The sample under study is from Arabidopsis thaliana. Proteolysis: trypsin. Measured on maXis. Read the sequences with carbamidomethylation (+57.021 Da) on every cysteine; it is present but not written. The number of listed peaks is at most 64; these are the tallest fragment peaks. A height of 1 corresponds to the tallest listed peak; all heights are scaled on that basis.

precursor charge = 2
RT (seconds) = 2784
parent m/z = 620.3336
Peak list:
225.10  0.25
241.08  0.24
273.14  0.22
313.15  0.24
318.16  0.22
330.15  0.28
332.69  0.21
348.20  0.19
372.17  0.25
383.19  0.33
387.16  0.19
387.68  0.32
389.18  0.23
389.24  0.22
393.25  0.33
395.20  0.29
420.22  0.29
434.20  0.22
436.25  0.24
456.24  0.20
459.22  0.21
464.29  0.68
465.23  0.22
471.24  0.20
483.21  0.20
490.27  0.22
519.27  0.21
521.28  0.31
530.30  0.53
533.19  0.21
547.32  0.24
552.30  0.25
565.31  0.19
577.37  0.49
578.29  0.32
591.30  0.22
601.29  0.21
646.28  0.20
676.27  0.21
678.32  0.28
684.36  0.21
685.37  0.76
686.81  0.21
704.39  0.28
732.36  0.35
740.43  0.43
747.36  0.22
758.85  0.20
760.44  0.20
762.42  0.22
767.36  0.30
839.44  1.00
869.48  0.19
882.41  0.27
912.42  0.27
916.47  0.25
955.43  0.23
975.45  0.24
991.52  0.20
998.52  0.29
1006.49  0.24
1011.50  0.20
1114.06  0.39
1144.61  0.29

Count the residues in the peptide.
Peptide length = 10 residues.

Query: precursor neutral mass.
Using (m/z − 1.00728) × 2, the mass is 1238.653 Da.

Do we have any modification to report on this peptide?
No.

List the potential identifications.
- IQEEYLAFVK, probability 0.98

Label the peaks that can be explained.
y4 at 464.29, y5 at 577.37, y6 at 740.43, y3 at 393.25, y8 at 998.52, b5-NH3 at 646.28, b4-NH3 at 483.21, y7 at 869.48

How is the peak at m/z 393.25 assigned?
m/z 393.25 is labelled y3, which refers to the last 3 residues (FVK), charge 1+.

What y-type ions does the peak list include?
y3, y4, y5, y6, y7 and y8.